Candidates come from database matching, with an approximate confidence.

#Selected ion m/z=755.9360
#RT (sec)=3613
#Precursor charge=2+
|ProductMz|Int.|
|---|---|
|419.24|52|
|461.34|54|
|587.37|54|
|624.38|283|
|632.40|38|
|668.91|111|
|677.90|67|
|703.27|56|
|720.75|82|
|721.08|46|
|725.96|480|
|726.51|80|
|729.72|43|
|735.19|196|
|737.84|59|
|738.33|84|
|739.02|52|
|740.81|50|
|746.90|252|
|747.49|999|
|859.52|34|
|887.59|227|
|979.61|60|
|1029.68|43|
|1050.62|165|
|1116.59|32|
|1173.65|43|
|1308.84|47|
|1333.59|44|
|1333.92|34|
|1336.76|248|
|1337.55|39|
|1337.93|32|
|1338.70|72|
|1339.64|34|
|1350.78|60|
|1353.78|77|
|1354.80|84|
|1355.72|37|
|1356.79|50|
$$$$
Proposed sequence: (tmtpro)-RAILEAASGYR
ID confidence: high
Lower-ranked matches: n/a
Modified residues: a TMTpro tag on the N-terminus; Theoretical neutral mass: 1509.8588 Da; Precursor mass error: -0.9 ppm; Intensity explained: 36%; Protein: Large ribosomal subunit protein bL20 (rplT, A0A291Q4I2); Protein positions: 15-25; Organism: Streptomyces formicae; Observed mass: 1509.857 Da; Residues whose order the peaks leave open: I3-E5
Assigned peaks:
- 624.38: y6
- 979.61: y9
- 1050.62: y10
- 461.34: b1
- 887.59: b5
- 1029.68: b7
- 1116.59: b8
- 1173.65: b9
- 587.37: b9^2
- 1336.76: b10
- 668.91: b10^2
- 859.52: a5
- 1308.84: a10
- 746.90: prec-18^2

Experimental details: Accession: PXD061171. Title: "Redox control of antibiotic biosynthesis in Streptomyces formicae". The sample was sourced from Streptomyces formicae. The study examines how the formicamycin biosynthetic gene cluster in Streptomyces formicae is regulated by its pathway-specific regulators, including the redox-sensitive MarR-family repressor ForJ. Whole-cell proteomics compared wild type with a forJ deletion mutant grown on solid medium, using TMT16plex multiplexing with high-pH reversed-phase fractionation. Recorded for this sample: material: whole-cell biomass; medium: SFM agar; time: 5 days growth. The peptides come from proteins digested with trypsin. Acquisition details: instrument Orbitrap Eclipse, fragmentation CID. Expect fragment mass errors of up to 0.5 m/z.